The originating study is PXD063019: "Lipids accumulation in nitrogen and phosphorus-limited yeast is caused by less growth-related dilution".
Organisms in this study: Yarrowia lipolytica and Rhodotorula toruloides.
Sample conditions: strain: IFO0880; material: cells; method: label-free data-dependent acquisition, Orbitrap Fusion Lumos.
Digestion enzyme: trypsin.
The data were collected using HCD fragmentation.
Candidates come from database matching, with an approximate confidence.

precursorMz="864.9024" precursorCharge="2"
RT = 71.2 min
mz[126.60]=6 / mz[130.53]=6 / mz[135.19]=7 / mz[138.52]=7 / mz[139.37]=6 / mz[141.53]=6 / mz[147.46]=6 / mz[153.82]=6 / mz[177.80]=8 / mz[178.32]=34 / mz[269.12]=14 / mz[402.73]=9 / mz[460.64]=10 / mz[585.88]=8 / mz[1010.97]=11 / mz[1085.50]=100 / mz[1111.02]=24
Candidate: DFPNGIPQC[+125.0477]GTDALR
Reliability: uncertain
Measured neutral mass: 1727.790 Da
Annotated peaks: 1085.50 y9; 269.12 int(PNG)